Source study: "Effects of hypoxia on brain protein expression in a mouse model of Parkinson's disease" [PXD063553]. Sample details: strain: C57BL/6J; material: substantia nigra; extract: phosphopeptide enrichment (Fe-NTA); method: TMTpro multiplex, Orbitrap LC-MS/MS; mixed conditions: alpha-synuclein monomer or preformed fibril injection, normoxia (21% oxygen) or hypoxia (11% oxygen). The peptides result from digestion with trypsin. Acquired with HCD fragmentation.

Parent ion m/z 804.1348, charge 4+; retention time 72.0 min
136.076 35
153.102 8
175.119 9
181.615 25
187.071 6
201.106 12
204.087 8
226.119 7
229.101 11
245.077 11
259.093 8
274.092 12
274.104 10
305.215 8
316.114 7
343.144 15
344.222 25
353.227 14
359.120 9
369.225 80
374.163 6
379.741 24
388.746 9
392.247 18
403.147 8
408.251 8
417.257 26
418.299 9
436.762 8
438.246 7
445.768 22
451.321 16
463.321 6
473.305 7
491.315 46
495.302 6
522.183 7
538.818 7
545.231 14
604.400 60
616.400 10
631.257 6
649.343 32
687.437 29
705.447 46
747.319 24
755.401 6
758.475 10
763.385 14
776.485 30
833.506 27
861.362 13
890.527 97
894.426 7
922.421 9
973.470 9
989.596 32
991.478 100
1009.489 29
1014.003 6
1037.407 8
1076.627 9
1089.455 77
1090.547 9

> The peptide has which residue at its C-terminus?
Arginine [R].

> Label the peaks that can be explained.
mz,ion
136.08,immonium Y
175.12,y1
187.07,internal GE
201.11,internal PM-CO
229.10,internal PM
245.08,internal DE
259.09,internal EE
274.10,internal SGE
305.22,tag ion
316.11,internal GEE
343.14,internal PMN
359.12,internal DEN
369.23,y3
374.16,y6^2+
392.25,b1
403.15,internal SGEE
438.25,y4-H3PO4
463.32,a2
473.31,b2-H2O
491.32,b2
522.18,internal DENY
545.23,y9^2+
604.40,b3
649.34,y6-H3PO4
687.44,b4-H2O
705.45,b4
747.32,y6
758.48,b5-H2O
763.39,y7-H3PO4
776.49,b5
833.51,b6
861.36,y7
890.53,b7
894.43,y8-H3PO4
989.60,b8
991.48,y9-H3PO4
1076.63,b9
1089.46,y9
1090.55,y10-H3PO4

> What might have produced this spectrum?
  (tmtpro)-SVLTAGGVSGEELDENYVPMNPNS(ph)PPR (confident, 99%)

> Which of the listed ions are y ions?
y1, y3, y6, y7 and y9.

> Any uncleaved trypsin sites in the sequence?
There are none.

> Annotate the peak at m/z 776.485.
The peak at m/z 776.485 is the ion b5, which here means the first 5 residues (SVLTA), charge 1+.

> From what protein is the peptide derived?
GRB2-associated-binding protein 1 (Gab1, Q9QYY0), residues 432 to 458.